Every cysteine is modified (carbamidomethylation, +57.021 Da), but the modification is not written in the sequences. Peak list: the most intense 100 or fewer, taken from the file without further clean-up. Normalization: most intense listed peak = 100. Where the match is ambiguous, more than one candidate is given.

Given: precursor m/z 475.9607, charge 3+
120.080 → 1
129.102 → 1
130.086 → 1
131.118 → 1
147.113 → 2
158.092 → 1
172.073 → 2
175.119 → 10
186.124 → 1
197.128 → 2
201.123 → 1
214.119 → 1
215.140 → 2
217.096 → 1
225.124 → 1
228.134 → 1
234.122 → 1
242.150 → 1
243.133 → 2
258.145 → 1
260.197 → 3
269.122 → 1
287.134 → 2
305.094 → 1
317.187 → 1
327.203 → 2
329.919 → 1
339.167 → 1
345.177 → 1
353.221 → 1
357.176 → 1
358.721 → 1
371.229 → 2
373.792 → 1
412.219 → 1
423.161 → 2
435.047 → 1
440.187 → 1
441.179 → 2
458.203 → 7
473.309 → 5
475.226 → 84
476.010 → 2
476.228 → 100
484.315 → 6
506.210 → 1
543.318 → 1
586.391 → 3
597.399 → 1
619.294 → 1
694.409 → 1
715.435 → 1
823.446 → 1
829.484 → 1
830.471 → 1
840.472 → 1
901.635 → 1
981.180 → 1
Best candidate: KELILNEINVLK - 99%
Chemical formula: C65H116N16O19 | Calculated mass: 1424.8603 Da | Mass error: +0.0 ppm | Explained intensity: 12% | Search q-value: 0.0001
Labelled peaks: y_1-H2O = 129.10, y_1-NH3 = 130.09, y_1 = 147.11, b_2 = 258.15, y_2 = 260.20, int INV = 327.20, int LNE-H2O = 339.17, b_3-H2O = 353.22, int LNE = 357.18, b_3 = 371.23, y_4 = 473.31, b_4 = 484.32, y_5 = 586.39, b_5 = 597.40, b_6-NH3 = 694.41, y_6 = 715.44, y_7 = 829.48

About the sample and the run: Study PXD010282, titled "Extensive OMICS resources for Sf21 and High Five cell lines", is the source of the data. The study covers Spodoptera frugiperda and Trichoplusia ni. Experimental condition: strain: High Five; material: cells; extract: tryptic peptides, high pH reversed-phase prefractionated; method: MaxQuant Andromeda peak list, HCD FTMS. Protease: trypsin. Charge deconvolution was applied to those fragments whose charge was readable.